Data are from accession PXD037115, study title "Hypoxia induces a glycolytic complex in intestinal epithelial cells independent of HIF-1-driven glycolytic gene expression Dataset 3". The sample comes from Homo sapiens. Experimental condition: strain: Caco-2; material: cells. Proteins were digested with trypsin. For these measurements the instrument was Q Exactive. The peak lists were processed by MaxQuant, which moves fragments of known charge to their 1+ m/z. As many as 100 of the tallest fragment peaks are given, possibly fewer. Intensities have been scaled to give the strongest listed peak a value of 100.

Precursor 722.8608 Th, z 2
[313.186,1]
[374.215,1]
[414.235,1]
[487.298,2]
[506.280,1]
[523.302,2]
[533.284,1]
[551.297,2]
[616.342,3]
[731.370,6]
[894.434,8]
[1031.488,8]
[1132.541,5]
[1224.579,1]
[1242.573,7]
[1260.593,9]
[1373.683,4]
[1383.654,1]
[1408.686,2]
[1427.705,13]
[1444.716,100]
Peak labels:
y(3) +QAR 374.215
y(4) +L 487.298
y(5) +E 616.342
y(6) +D 731.370
y(7) +Y 894.434
y(8) +H 1031.488
y(9) +T 1132.541
y(10) +Q 1260.593
y(11) +L 1373.683
b(3) +ALQ 313.186
b(4) +T 414.235
b(5) +H 551.297
b(5)-H2O 533.284
a(5) 523.302
parent 1444.716
Match: ALQTHYDELQAR
Conf.: near certain
Modified residues: none; Theoretical neutral mass: 1443.7106 Da; Intensity explained: 86%; Cleavages seen: 9 of 11; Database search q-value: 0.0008; From protein: Golgin subfamily A member 3 (GOLGA3, Q08378); Location: 742-753; Protein's organism: Homo sapiens; Neutral mass: 1443.707 Da; Order not shown by the fragments: Q10-R12